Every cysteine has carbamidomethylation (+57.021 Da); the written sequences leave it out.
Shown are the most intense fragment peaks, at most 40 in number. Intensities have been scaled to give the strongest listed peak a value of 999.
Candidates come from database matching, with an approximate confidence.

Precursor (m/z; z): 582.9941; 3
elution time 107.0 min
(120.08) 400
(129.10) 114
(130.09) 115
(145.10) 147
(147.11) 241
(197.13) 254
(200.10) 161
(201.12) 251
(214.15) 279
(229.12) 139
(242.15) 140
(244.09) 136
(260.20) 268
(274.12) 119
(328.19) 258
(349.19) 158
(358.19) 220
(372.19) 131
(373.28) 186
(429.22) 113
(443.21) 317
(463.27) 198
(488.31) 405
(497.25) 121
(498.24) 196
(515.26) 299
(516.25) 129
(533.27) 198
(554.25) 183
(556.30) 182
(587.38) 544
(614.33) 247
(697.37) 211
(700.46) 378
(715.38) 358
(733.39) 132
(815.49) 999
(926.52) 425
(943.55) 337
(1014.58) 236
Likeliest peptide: QIFGSVTAQDLVDIIK
How sure: 0.99
Modified residues: none
Formula: C79H131N19O25
Error: +2.4 ppm
Backbone bonds with an ion: 11 of 15
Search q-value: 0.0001
Precursor neutral mass: 1745.960 Da
Interpreted peaks:
Imm-F 120.08
y1-H2O 129.10
y1-NH3 130.09
y1 147.11
int(AQ) 200.10
int(VT) 201.12
a2 214.15
int(DL) 229.12
b2 242.15
int(QD) 244.09
y2 260.20
int(DLV) 328.19
b3-NH3 372.19
y3 373.28
b4-NH3 429.22
int(DLVD) 443.21
y8-H2O++ 463.27
y4 488.31
b5-H2O 515.26
b5 533.27
y5 587.38
b6-H2O 614.33
y6 700.46
b7-H2O 715.38
b7 733.39
y7 815.49
y8-NH3 926.52
y8 943.55
y9 1014.58

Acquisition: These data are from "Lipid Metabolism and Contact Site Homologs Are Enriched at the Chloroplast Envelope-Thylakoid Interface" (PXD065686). Taxon: Lathyrus oleraceus. Sample details: material: chloroplast membrane fraction; extract: sucrose gradient membrane fraction, in-gel tryptic digest. Digestion: trypsin. Instrument of acquisition: Orbitrap Eclipse.